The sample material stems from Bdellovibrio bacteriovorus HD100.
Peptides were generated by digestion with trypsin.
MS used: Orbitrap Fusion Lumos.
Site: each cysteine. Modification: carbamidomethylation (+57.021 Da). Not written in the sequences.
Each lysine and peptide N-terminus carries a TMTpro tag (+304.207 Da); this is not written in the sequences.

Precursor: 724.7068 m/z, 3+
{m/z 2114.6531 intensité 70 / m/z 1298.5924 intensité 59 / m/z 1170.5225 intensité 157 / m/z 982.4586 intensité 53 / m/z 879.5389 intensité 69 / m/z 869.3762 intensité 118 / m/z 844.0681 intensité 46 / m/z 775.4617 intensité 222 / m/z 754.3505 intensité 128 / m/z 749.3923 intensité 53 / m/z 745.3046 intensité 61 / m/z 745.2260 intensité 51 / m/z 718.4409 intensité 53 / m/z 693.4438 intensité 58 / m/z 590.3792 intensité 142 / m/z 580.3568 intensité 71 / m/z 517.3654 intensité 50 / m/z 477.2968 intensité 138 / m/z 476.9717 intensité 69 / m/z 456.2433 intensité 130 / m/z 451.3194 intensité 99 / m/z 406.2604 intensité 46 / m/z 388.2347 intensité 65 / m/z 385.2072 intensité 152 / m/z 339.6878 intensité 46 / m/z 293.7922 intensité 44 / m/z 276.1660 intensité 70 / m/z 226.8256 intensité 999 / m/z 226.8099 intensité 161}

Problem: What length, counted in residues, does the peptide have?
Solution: Residue count: 16.

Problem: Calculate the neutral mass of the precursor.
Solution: The value is 2171.099 Da, the product of (m/z − 1.00728) and 3.

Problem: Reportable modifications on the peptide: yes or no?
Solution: None to report.

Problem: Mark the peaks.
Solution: y2 (276.1660), b1 (406.2604), b2 (477.2968), b3 (590.3792), b4 (718.4409), y5 (754.3505), b5 (775.4617), y6 (869.3762), y7 (982.4586), y9 (1170.5225), y10 (1298.5924)

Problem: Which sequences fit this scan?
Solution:
  TALQGVQGMLDYWETR (confidence 99%)

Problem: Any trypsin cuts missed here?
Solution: It has none.

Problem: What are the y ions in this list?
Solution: y2, y5, y6, y7, y9 and y10.